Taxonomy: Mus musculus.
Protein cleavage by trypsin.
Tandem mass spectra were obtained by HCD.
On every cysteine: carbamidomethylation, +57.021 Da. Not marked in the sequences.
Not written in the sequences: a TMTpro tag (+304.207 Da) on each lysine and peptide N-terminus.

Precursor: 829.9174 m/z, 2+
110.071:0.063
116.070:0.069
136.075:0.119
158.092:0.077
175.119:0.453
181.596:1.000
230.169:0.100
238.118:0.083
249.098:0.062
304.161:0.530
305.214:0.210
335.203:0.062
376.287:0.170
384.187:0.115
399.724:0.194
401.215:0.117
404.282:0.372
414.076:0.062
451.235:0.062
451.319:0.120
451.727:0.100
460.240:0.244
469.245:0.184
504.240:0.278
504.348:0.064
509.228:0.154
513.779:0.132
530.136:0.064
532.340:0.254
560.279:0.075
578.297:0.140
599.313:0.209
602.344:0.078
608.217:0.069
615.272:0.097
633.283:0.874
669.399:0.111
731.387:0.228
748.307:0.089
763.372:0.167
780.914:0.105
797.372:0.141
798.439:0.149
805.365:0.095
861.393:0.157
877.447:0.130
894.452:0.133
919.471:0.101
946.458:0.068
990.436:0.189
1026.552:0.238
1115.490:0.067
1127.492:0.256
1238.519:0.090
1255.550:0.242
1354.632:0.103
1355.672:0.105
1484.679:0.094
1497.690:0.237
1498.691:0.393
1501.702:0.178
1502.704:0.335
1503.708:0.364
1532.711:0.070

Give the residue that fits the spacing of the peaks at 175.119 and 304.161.
Gap 129.042: glutamate (E), residue mass 129.043.

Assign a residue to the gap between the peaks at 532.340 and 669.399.
Subtraction gives 137.059, which matches the residue mass of histidine (H) (137.059).

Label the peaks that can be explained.
y1 (175.119) | y2 (304.161) | y4 (504.240) | y5 (633.283) | y6 (748.307) | y7 (861.393) | y8 (990.436) | y9 (1127.492) | y10 (1255.550) | b1 (404.282) | b2 (532.340) | b3 (669.399) | b4 (798.439) | b6 (1026.552) | b6^2+ (513.779) | b7^2+ (578.297) | b9 (1355.672) | y1-NH3 (158.092) | y5-H2O (615.272) | y10-NH3 (1238.519) | a1 (376.287) | a2 (504.348) | H immonium (110.071) | intact tag (305.214)

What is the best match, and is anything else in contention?
- VQHELDEAEER: 0.99